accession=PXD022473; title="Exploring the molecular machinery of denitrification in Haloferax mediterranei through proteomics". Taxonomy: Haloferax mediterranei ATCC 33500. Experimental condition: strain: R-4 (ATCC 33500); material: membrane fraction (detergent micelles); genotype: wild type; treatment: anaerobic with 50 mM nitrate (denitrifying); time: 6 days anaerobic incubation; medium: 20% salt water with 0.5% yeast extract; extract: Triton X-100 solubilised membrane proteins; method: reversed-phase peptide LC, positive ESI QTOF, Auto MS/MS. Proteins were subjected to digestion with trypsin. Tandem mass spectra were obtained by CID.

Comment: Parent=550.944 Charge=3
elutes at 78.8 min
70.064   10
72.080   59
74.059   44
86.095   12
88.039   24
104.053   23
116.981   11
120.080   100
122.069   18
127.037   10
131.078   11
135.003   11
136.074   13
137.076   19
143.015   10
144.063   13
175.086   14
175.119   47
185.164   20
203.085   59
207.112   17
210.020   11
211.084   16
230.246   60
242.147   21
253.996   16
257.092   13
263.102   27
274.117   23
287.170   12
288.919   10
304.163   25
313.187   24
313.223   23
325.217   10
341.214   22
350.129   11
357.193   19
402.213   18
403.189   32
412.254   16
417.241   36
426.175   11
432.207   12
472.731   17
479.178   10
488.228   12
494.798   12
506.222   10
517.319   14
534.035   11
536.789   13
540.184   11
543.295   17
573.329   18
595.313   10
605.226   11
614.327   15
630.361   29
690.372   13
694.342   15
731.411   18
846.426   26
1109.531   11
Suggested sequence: MAAGLVFDDTGGVLER
Estimated confidence: very strong
Alternative assignments: none in contention
Mods: none; Backbone bonds with an ion: 11 of 15; Protein: Poly(3-hydroxyalkanoate) polymerase subunit PhaC (phaC, I3R9Z4); Position in protein: 173-188; Precursor neutral mass: 1649.810 Da; Order not fixed by the main ion series: M1-A2, G4-V6, G12-V13
Fragment annotation: 175.119 = y1, 304.163 = y2, 417.241 = y3, 573.329 = y5, 287.170 = y5++, 630.361 = y6, 731.411 = y7, 846.426 = y8, 203.085 = b2, 274.117 = b3, 543.295 = b6, 690.372 = b7, 313.187 = int(AAGL), 479.178 = int(FDDT), 72.080 = Imm-V, 74.059 = Imm-T, 86.095 = Imm-L/I, 88.039 = Imm-D, 104.053 = Imm-M, 120.080 = Imm-F